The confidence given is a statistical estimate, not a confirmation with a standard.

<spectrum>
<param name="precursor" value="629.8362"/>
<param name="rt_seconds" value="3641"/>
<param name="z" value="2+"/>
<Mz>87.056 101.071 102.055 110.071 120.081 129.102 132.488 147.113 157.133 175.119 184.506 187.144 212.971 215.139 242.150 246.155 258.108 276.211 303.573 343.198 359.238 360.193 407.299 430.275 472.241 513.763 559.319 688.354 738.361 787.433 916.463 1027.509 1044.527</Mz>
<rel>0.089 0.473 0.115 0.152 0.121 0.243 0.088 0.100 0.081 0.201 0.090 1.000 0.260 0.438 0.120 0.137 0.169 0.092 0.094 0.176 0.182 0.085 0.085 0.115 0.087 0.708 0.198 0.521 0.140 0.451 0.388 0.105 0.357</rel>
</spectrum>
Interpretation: TLQEVEEALAR
Confidence: very strong
Other candidates: n/a
Modifications: none
Theoretical neutral mass: 1257.6565 Da
Matched intensity: 78%
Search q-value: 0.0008
From protein: Alanine--glyoxylate aminotransferase (AGXT, A7MBF1)
Position in protein: 157-167
Residues the ladder does not order: T1-L2
Fragment ions:
101.071  immonium Q
102.055  immonium E
175.119  y1
187.144  a2
215.139  b2
242.150  internal LQ
246.155  y2
258.108  internal QE
343.198  b3
359.238  y3
430.275  y4
472.241  b4
513.763  y9-H2O^2
559.319  y5
688.354  y6
787.433  y7
916.463  y8
1027.509  y9-NH3
1044.527  y9

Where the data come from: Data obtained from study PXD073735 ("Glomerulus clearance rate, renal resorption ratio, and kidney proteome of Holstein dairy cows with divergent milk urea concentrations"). The analysed material came from Bos taurus. Sample details: strain: German Holstein; material: kidney cortex and medulla; medium: total mixed ration, 15% crude protein. Proteolytic enzyme: trypsin. The spectra were recorded on Q Exactive HF.